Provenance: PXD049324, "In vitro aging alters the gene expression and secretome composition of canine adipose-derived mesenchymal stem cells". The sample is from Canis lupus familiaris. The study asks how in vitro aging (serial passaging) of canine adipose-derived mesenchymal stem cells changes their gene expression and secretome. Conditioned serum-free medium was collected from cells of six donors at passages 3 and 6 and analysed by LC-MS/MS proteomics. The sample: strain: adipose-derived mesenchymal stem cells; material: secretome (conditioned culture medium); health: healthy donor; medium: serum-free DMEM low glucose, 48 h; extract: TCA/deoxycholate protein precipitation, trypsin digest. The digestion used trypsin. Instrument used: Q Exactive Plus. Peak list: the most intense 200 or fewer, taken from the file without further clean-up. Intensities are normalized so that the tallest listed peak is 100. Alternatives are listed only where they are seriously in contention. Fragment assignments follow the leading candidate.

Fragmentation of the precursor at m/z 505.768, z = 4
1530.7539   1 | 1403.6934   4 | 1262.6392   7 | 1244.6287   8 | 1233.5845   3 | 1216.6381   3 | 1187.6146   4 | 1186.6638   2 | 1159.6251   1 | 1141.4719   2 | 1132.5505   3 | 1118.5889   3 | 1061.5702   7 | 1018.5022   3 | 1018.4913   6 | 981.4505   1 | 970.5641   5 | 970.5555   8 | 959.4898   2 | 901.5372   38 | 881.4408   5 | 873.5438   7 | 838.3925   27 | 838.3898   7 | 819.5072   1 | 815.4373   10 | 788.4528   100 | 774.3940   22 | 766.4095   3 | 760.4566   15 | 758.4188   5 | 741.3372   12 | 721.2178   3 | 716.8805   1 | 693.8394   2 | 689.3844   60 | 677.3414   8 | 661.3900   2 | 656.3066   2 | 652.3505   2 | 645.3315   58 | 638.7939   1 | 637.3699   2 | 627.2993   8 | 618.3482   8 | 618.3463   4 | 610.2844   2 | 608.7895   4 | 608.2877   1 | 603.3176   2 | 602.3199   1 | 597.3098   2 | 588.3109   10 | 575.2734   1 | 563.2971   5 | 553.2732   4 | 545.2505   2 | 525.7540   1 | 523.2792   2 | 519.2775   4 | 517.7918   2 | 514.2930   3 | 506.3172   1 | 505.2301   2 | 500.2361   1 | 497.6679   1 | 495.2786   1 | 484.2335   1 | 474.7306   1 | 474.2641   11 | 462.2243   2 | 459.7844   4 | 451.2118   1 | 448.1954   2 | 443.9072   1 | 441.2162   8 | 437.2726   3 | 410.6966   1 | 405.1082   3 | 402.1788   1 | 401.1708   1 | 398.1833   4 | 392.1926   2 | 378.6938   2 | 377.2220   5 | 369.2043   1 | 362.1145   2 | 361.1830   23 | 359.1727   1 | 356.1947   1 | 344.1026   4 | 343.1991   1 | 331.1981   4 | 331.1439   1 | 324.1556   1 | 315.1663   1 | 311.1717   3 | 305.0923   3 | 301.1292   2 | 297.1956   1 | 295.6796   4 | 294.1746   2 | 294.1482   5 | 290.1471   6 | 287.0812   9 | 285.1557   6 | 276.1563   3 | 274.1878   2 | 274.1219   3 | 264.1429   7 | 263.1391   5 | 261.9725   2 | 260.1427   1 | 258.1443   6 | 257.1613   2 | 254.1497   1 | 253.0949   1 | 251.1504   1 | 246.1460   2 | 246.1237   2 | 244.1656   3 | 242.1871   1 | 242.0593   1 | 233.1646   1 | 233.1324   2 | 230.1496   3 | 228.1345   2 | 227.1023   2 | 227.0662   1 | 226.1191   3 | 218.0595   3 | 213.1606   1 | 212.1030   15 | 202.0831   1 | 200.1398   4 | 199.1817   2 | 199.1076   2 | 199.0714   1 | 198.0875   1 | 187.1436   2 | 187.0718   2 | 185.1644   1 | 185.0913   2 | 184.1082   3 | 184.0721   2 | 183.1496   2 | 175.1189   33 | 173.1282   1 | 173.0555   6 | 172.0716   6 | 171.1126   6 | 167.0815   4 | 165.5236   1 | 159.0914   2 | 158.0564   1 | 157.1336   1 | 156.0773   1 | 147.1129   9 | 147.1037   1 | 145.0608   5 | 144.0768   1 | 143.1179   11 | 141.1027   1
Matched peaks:
788.4528,b7
689.3844,b6
645.3315,y6
901.5372,b8
175.1189,y1
361.1830,y3
760.4566,a7
474.2641,y4
143.1179,internal-VA-28
815.4373,y8
588.3109,y5
287.0812,internal-C(cam)GS-18
1244.6287,b12-18
873.5438,a8
1262.6392,b12
1061.5702,b9
290.1471,y2
171.1126,internal-VA
285.1557,internal-LGN
172.0716,internal-GN
258.1443,internal-SGL
145.0608,internal-GS
758.4188,y7
1187.6146,b11-18
200.1398,internal-QV-28
519.2775,b4
618.3463,b5
1118.5889,b10
276.1563,b2-18
218.0595,internal-C(cam)G
305.0923,internal-C(cam)GS
274.1219,internal-IC(cam)
226.1191,internal-PQ
959.4898,y10
228.1345,internal-QV
184.0721,internal-GSG-18
603.3176,b11^2
362.1145,internal-C(cam)GSG
661.3900,a6
187.0718,internal-AD
202.0831,internal-GSG
716.8805,b14^2
260.1427,b4^2
608.2877,y12-17^2
213.1606,internal-VI
185.1644,internal-VI-28
356.1947,internal-GNLA
331.1439,internal-IC(cam)G
315.1663,internal-GSGL
144.0768,internal-GN-28
Match: HRPQVAVIC(cam)GSGLGNLADR
Estimated probability: 99%
Close rivals: n/a
Modified residues: carbamidomethylation on C9; Molecular formula: C84H142N30O26S; Theoretical neutral mass: 2019.0432 Da; Intensity explained: 59%; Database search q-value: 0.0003; Observed mass: 2019.043 Da; Residues whose order the peaks leave open: H1-Q4